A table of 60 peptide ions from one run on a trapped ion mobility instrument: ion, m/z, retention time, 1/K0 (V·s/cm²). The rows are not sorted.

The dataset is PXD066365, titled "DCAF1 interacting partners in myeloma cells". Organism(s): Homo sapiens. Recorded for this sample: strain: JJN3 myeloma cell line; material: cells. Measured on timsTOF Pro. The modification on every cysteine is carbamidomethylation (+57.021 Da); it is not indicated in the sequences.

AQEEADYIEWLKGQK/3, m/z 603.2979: 80.5 min, 1/K0 0.847
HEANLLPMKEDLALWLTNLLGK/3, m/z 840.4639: 113.0 min, 1/K0 0.969
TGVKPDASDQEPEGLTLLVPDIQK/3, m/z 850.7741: 92.3 min, 1/K0 0.937
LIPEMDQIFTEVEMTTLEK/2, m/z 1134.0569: 114.0 min, 1/K0 1.233
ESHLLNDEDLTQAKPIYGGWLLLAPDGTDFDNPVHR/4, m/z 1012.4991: 103.6 min, 1/K0 1.141
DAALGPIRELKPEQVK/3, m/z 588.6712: 62.5 min, 1/K0 0.873
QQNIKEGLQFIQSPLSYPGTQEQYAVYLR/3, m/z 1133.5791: 100.7 min, 1/K0 1.089
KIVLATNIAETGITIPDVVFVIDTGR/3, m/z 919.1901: 111.8 min, 1/K0 1.172
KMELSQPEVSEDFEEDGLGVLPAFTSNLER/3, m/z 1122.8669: 106.6 min, 1/K0 1.079
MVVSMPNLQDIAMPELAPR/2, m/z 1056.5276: 107.2 min, 1/K0 1.185
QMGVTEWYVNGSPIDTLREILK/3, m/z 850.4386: 110.2 min, 1/K0 1.019
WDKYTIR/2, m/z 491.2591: 41.2 min, 1/K0 0.829
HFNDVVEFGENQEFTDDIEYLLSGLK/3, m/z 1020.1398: 115.9 min, 1/K0 1.012
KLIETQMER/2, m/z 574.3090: 37.3 min, 1/K0 0.893
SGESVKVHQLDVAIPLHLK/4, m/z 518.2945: 74.0 min, 1/K0 0.826
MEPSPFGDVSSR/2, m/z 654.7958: 61.1 min, 1/K0 0.922
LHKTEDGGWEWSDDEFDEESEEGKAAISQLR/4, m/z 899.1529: 91.3 min, 1/K0 1.005
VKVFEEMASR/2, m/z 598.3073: 48.6 min, 1/K0 0.895
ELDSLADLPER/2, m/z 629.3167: 73.0 min, 1/K0 0.897
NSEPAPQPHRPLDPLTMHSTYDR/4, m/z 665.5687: 55.2 min, 1/K0 0.899
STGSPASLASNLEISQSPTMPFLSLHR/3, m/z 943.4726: 100.9 min, 1/K0 1.081
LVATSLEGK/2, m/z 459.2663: 42.4 min, 1/K0 0.796
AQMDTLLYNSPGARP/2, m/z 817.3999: 72.4 min, 1/K0 1.027
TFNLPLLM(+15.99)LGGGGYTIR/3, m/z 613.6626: 113.0 min, 1/K0 0.916
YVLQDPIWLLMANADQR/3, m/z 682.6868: 112.6 min, 1/K0 0.965
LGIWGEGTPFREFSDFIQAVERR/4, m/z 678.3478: 113.4 min, 1/K0 0.871
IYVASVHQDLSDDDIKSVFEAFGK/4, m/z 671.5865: 99.3 min, 1/K0 0.945
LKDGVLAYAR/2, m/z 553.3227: 48.2 min, 1/K0 0.888
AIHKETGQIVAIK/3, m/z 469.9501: 36.6 min, 1/K0 0.837
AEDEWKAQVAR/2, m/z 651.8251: 40.3 min, 1/K0 0.917
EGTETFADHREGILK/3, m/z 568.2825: 47.9 min, 1/K0 0.802
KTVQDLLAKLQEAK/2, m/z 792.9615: 110.9 min, 1/K0 1.075
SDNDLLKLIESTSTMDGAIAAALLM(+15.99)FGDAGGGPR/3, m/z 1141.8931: 119.0 min, 1/K0 1.345
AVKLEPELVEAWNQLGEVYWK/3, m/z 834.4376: 109.3 min, 1/K0 0.947
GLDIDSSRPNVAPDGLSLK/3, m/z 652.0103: 77.5 min, 1/K0 0.855
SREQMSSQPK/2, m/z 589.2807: 11.1 min, 1/K0 0.879
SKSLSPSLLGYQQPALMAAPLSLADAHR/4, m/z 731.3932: 96.2 min, 1/K0 1.002
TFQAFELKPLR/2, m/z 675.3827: 75.6 min, 1/K0 0.988
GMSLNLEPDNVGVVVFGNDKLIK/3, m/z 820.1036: 101.4 min, 1/K0 1.060
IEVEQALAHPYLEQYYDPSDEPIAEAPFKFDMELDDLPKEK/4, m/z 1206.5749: 107.1 min, 1/K0 1.149
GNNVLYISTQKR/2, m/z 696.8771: 43.8 min, 1/K0 0.977
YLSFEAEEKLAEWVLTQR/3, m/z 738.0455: 110.9 min, 1/K0 0.975
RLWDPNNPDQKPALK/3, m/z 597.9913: 51.9 min, 1/K0 0.783
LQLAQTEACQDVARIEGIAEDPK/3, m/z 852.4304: 77.4 min, 1/K0 0.954
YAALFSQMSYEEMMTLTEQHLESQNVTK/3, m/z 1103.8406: 106.7 min, 1/K0 1.084
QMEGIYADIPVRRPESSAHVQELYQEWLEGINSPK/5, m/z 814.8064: 99.7 min, 1/K0 1.044
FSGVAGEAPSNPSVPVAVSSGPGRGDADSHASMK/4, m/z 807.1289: 64.8 min, 1/K0 1.010
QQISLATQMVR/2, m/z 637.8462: 63.2 min, 1/K0 0.916
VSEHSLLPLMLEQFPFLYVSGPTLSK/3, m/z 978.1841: 114.8 min, 1/K0 1.052
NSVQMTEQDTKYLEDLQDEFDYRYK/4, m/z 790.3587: 96.3 min, 1/K0 0.963
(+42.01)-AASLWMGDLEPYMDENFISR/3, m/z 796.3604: 117.4 min, 1/K0 1.009
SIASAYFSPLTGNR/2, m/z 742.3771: 84.4 min, 1/K0 0.966
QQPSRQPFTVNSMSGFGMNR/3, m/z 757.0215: 74.0 min, 1/K0 0.878
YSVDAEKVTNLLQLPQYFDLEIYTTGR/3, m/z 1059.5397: 112.5 min, 1/K0 1.074
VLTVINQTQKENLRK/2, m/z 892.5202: 42.9 min, 1/K0 1.137
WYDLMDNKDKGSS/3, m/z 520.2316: 60.0 min, 1/K0 0.803
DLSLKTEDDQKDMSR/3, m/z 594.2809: 43.6 min, 1/K0 0.842
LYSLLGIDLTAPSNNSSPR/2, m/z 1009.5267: 99.3 min, 1/K0 1.168
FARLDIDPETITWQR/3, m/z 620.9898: 90.3 min, 1/K0 0.815
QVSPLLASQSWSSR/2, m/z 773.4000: 73.6 min, 1/K0 1.009